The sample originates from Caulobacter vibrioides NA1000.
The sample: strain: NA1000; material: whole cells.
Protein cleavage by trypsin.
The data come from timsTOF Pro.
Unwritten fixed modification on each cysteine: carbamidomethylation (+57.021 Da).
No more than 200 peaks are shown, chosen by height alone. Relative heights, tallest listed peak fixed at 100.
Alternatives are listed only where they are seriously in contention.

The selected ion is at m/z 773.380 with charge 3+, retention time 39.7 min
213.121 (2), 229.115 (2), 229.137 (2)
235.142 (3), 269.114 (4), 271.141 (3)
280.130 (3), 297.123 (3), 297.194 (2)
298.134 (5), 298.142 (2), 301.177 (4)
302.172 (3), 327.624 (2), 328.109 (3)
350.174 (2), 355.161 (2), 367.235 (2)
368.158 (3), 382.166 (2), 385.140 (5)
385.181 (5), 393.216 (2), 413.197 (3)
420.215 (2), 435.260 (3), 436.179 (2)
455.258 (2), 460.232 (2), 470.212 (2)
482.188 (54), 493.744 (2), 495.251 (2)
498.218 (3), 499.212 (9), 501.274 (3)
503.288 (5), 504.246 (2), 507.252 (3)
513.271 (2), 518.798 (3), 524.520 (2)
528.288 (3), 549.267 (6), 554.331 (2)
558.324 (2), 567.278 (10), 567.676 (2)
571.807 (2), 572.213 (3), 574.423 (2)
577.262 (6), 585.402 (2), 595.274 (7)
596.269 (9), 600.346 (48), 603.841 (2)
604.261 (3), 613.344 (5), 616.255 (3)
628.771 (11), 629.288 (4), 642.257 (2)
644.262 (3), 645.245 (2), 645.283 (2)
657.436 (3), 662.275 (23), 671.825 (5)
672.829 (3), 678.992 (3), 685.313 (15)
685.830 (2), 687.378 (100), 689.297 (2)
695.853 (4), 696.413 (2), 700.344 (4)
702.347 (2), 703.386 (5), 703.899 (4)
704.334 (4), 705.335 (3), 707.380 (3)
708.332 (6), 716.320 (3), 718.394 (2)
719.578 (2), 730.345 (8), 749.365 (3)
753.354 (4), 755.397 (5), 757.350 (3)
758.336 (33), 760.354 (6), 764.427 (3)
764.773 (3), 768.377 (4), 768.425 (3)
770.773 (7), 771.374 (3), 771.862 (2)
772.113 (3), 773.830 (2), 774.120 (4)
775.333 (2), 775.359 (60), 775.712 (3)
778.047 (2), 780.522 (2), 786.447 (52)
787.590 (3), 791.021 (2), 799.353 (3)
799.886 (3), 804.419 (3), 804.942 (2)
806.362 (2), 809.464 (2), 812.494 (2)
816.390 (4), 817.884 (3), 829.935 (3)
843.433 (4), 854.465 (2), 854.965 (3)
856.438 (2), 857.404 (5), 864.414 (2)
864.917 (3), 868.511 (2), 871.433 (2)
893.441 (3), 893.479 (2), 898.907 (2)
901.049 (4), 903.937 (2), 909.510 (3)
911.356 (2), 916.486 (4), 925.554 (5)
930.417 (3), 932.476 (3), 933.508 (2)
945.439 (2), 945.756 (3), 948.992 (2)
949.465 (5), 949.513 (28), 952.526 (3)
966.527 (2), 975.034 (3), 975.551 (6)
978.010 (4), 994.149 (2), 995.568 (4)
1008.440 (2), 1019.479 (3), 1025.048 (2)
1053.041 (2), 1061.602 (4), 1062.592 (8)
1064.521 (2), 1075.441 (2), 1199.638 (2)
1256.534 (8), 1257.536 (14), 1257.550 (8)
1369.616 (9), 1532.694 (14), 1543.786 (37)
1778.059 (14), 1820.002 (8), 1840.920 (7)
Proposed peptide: SPEANYLPGPDDIYVSPSQIR (90%)
Mods: none | Molecular formula: C103H156N26O35 | Organism: Caulobacter vibrioides | Residues whose order the peaks leave open: S1-N5, P8-D12, S18-R21
Labelled peaks: b5-NH3 = 482.188 | b5 = 499.212 | y4 = 503.288 | internal PGPDDI = 595.274 | y5 = 600.346 | internal PDDIY = 604.261 | b6-H2O = 644.262 | b6-NH3 = 645.245 | b6 = 662.275 | y6 = 687.378 | b7-H2O = 757.350 | b7-NH3 = 758.336 | y7-H2O = 768.425 | b7 = 775.359 | y7 = 786.447 | y8-NH3 = 932.476 | y8 = 949.513 | y9 = 1062.592 | b12 = 1256.534 | b13 = 1369.616 | b14 = 1532.694 | y14 = 1543.786